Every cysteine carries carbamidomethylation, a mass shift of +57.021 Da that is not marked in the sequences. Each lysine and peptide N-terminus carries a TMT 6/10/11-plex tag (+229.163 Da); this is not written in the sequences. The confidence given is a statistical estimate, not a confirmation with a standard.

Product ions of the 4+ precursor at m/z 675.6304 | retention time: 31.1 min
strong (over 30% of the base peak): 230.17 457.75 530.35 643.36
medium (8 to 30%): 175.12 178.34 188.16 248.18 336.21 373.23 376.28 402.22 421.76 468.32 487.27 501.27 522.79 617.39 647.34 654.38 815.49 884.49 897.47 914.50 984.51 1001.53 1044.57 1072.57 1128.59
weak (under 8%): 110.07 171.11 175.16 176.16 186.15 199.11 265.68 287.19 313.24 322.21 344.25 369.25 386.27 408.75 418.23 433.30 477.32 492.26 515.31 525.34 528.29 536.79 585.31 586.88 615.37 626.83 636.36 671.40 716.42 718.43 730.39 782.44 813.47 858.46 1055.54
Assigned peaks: 376.28 -> y1 +K, 433.30 -> y2 +G, 530.35 -> y3 +P, 265.68 -> y3 2+, 617.39 -> y4 +S, 718.43 -> y5 +T, 815.49 -> y6 +P, 586.88 -> y7 2+ +K, 386.27 -> b1 +R, 671.40 -> b4 +VGE, 336.21 -> b4 2+, 914.50 -> b6 +QD, 457.75 -> b6 2+, 1001.53 -> b7 +S, 501.27 -> b7 2+, 1072.57 -> b8 +A, 536.79 -> b8 2+, 585.31 -> b9 2+ +P, 468.32 -> b2-NH3, 525.34 -> b3-NH3, 654.38 -> b4-NH3, 782.44 -> b5-NH3, 897.47 -> b6-NH3, 984.51 -> b7-NH3, 492.26 -> b7-H2O 2+, 1055.54 -> b8-NH3, 626.83 -> b10-H2O 2+, 1044.57 -> a8, 171.11 -> int(PT-CO), 199.11 -> int(PT), 615.37 -> int(QEK), 716.42 -> int(TQEK), 813.47 -> int(PTQEK), 230.17 -> intact tag
Peptide: RVGEQDSAPTQEKPTSPGK
Posterior probability: 99%
Other candidates: -
Calculated mass: 2698.4858 Da
Precursor error: +2.5 ppm
Share of listed intensity explained: 63%
From protein: Sorbin and SH3 domain-containing protein 1 (SORBS1, Q9BX66)
Residues: 335-353
Taxon: Homo sapiens

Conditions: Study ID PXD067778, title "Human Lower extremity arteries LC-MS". The sample derives from Homo sapiens. The sample: material: lower extremity artery. The digesting enzyme was trypsin. Fragmentation was carried out by HCD, with TripleTOF 5600 as the instrument.